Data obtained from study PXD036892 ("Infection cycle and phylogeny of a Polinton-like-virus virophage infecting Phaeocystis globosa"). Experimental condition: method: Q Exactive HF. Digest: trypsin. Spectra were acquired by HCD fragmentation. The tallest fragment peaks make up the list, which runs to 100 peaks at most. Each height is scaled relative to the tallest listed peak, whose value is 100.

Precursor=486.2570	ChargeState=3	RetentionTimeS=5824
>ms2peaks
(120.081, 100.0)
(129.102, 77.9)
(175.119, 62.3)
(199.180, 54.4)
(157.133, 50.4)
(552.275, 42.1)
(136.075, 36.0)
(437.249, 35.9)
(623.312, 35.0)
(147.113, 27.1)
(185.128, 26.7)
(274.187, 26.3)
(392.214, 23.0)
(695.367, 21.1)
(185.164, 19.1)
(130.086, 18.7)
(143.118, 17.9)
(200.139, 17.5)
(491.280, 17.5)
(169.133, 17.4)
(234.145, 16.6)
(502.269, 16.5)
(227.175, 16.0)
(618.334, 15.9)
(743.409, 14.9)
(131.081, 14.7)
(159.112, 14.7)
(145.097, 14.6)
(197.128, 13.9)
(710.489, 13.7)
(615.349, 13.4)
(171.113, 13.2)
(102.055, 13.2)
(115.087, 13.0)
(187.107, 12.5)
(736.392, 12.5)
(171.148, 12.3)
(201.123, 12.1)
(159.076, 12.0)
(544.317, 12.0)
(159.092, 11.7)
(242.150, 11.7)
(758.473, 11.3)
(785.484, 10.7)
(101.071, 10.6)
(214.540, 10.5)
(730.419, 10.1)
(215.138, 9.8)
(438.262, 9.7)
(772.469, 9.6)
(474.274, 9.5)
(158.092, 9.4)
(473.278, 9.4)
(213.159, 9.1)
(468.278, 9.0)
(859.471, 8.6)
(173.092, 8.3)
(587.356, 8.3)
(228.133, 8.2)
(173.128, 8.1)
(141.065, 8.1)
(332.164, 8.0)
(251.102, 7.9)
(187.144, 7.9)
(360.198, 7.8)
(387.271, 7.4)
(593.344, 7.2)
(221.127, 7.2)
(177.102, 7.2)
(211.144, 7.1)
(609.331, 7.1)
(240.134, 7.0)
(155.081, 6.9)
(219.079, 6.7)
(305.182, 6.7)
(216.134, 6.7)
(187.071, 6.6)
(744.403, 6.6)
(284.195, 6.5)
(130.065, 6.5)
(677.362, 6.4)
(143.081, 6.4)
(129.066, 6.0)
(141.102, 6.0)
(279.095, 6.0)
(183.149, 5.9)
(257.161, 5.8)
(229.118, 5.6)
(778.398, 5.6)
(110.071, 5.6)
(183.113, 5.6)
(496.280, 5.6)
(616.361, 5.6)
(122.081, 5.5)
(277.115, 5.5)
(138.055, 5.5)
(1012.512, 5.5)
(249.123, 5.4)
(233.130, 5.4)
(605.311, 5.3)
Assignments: {"y1": 147.113, "y3^2": 145.097, "y10": 1012.512, "b2": 185.128, "b3": 332.164, "b5": 502.269, "b6": 615.349, "y1-H2O": 129.102, "y1-NH3": 130.086, "y2-H2O": 200.139, "y2-NH3": 201.123, "a2": 157.133, "a5": 474.274, "a6": 587.356, "LGI internal": 284.195, "Imm-F": 120.081}
Call: LAM[+15.9949]LGIM[+31.9898]GFVSAAK
Confidence in the match: medium, 65%